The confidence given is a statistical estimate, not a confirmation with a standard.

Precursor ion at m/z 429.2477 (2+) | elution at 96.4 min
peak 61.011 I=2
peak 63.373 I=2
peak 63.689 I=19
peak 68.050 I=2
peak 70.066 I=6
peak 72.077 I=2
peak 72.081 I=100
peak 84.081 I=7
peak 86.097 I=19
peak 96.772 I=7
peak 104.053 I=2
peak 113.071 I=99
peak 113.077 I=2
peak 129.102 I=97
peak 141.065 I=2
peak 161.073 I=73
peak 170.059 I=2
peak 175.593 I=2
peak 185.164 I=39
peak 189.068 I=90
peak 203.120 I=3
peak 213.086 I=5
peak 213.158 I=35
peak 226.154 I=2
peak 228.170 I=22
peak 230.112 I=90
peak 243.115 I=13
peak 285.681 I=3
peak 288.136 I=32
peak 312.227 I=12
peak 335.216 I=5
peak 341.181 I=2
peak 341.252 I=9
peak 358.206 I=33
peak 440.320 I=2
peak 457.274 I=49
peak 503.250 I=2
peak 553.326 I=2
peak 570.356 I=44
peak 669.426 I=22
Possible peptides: {"GMVLVKPN": "99%"}
Chemical formula: C38H68N10O10S
Theoretical neutral mass: 856.4841 Da
Share of listed intensity explained: 74%
Bonds covered: 5 of 7
Termini: one end was not made by the enzyme
Residues whose order the peaks leave open: G1-M2, P7-N8
Marked peaks:
mz,ion
230.11,y2 +PN
358.21,y3 +K
457.27,y4 +V
570.36,y5 +L
285.68,y5^2
669.43,y6 +V
335.22,y6^2
189.07,b2 +GM
288.14,b3 +V
213.09,y2-NH3
341.18,y3-NH3
553.33,y5-NH3
161.07,a2
185.16,internal VL-CO
213.16,internal VL
226.15,internal KP
228.17,internal VK
312.23,internal VLV
341.25,internal LVK
440.32,internal VLVK
70.07,imm. P
72.08,imm. V
84.08,imm. K-NH3
86.10,imm. L/I
104.05,imm. M

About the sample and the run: Protein cleavage by trypsin. Instrument used: Q Exactive. Fragmentation used: HCD.